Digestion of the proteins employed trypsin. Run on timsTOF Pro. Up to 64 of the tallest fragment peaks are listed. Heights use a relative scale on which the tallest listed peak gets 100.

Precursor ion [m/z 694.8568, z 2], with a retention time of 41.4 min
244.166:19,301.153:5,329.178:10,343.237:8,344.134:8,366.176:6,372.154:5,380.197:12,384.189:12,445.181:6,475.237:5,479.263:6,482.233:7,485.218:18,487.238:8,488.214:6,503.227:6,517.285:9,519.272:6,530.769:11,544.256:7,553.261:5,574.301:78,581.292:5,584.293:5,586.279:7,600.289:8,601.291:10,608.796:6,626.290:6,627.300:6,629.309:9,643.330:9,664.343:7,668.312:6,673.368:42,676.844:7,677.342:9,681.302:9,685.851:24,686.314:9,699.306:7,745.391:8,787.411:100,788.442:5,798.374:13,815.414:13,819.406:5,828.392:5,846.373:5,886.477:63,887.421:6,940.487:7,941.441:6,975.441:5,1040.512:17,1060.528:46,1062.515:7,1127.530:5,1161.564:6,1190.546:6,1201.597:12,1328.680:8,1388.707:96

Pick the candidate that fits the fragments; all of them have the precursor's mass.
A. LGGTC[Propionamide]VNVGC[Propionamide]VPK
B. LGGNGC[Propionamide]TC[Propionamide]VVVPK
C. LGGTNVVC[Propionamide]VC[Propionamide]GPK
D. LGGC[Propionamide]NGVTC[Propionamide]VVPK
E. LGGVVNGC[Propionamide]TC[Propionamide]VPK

Answer A: LGGTC[Propionamide]VNVGC[Propionamide]VPK. The b and y ions that match come to 14 for A, 4 for B, 9 for C, 4 for D and 6 for E.

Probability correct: 0.99
Annotated peaks:
- 244.17: y2
- 329.18: b4
- 343.24: y3
- 485.22: b5-H2O
- 503.23: b5
- 517.29: y4
- 530.77: y9 2+
- 574.30: y5
- 581.29: y10 2+
- 584.29: b6-H2O
- 601.29: y11-NH3 2+
- 629.31: y12-H2O 2+
- 673.37: y6
- 685.85: p-H2O 2+
- 699.31: b7-NH3
- 787.41: y7
- 798.37: b8-NH3
- 815.41: b8
- 886.48: y8
- 1060.53: y9
- 1127.53: b11-H2O
- 1161.56: y10
- 1388.71: p